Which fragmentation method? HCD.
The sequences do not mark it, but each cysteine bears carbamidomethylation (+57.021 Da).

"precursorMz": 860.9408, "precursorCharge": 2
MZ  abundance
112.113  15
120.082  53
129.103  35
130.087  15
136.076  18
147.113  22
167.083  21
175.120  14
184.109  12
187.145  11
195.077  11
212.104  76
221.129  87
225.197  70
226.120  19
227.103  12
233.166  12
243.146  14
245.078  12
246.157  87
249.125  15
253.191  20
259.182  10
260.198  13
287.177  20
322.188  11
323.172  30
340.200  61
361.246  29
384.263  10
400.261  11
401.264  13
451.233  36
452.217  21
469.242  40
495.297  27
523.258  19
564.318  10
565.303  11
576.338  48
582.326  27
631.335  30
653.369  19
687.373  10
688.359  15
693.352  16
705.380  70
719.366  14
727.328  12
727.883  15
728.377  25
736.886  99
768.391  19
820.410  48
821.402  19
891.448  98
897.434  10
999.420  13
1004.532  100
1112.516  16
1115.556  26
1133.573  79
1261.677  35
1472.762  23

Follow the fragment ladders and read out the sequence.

With a charge of 2+, the precursor at m/z 860.9408 amounts to 1719.867 Da as a neutral molecule.

y series read C-terminus first; origin at water plus a proton (19.018):
y1 147.113: +128.095 = K
y2 260.198: +113.085 = L/I
y3 361.246: +101.048 = T
y5 576.338: +215.092 = perhaps N + T, or Q + S (order unknown)
y6 705.380: +129.042 = E
y7 820.410: +115.030 = D
y8 891.448: +71.038 = A
y9 1004.532: +113.084 = L/I
y10 1133.573: +129.041 = E
y11 1261.677: +128.104 = K
y13 1472.762: +211.085 = perhaps N + P (order unknown)
From: last y ion; to: whole peptide (MH+); difference: 248.11 = perhaps F + T (order unknown)

Putting the steps together: <248.11><211.085>KELADE<215.092>TLK. This is not a full sequence. L is written for L/I.

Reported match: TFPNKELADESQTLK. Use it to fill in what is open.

248.11 Da is TF, whose residues add up to 248.116.
211.085 Da is PN, whose residues add up to 211.096.
215.092 Da is SQ, whose residues add up to 215.091.
The peptide's calculated mass is 1719.868 Da.

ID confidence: secure
Peak identities:
120.082  imm F
129.103  y1-H2O
130.087  y1-NH3
147.113  y1
184.109  internal-PN-CO
212.104  internal-PN
221.129  a2
243.146  internal-NK
245.078  internal-DE
249.125  b2
260.198  y2
340.200  internal-PNK
361.246  y3
469.242  internal-PNKE
576.338  y5
582.326  internal-PNKEL
631.335  y11^2+
687.373  y6-H2O
688.359  y12^2+
705.380  y6
727.883  y13-H2O^2+
728.377  y13-NH3^2+
736.886  y13^2+
820.410  y7
891.448  y8
1004.532  y9
1115.556  y10-H2O
1133.573  y10
1261.677  y11
1472.762  y13